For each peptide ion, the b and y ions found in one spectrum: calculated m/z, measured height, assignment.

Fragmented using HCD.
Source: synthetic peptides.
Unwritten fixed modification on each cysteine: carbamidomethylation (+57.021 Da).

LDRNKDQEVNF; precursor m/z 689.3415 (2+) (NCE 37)
166.09 19 y1
229.12 13 b2
280.13 38 y2
314.18 4 b5(2+)
371.70 22 b6(2+)
385.22 17 b3
435.73 23 b7(2+)
499.26 20 b4
500.25 56 b8(2+)
549.78 24 b9(2+)
606.80 14 b10(2+)
627.36 27 b5
742.38 100 b6
870.44 30 b7
999.49 94 b8
1098.55 25 b9

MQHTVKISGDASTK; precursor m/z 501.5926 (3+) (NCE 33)
147.11 22 y1
248.16 17 y2
260.11 15 b2
333.16 2 y7(2+)
335.19 11 y3
363.19 5 b6(2+)
389.70 2 y8(2+)
397.17 17 b3
406.23 27 y4
419.73 8 b7(2+)
453.75 15 y9(2+)
498.21 13 b4
503.28 3 y10(2+)
521.26 7 y5
549.27 4 b10(2+)
553.81 10 y11(2+)
578.28 28 y6
597.28 15 b5
622.34 41 y12(2+)
628.31 2 b12(2+)
665.31 100 y7
686.36 6 y13(2+)
725.38 6 b6
778.39 31 y8
838.46 4 b7
906.49 16 y9
1005.56 9 y10
1097.54 2 b10
1106.61 7 y11

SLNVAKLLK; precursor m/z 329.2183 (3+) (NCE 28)
147.11 34 y1
187.14 1 y3(2+)
201.12 17 b2
260.20 25 y2
286.71 5 y5(2+)
315.17 10 b3
336.24 16 y6(2+)
373.28 31 y3
393.27 20 y7(2+)
414.23 3 b4
449.81 6 y8(2+)
501.38 20 y4
572.41 100 y5
671.48 27 y6
726.45 2 b7
785.52 16 y7

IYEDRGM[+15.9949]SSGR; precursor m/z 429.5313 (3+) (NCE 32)
136.07 94 imm. Y
175.12 15 y1
232.14 3 y2
277.15 3 b2
319.17 12 y3
383.68 15 y7(2+)
406.20 15 y4
441.19 26 b7(2+)
505.72 68 y9(2+)
587.25 100 y10(2+)
610.26 3 y6

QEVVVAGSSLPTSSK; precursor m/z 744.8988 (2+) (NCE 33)
147.11 3 y1
234.14 4 y2
258.11 48 b2
321.18 11 y3
357.18 48 b3
422.22 4 y4
456.25 16 b4
519.28 100 y5
555.31 3 b5
632.36 8 y6
719.39 6 y7
806.43 6 y8
863.45 29 y9
934.48 40 y10
1033.55 25 y11
1132.62 14 y12
1231.69 6 y13

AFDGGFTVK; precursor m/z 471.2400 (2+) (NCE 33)
147.11 25 y1
219.11 16 b2
246.18 11 y2
334.14 3 b3
347.23 15 y3
435.72 2 y8(2+)
494.30 4 y4
551.32 5 y5
608.34 39 y6
723.37 100 y7
870.44 7 y8

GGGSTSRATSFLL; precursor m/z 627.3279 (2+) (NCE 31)
132.10 16 y1
172.07 2 b3
245.19 37 y2
259.10 3 b4
388.19 1 b9(2+)
392.25 1 y3
431.70 4 b10(2+)
505.24 9 b11(2+)
561.78 3 b12(2+)
603.28 6 b7
674.32 6 b8
775.37 12 b9
807.47 2 y7
862.40 22 b10
894.50 5 y8
995.55 4 y9
1009.47 100 b11
1122.55 21 b12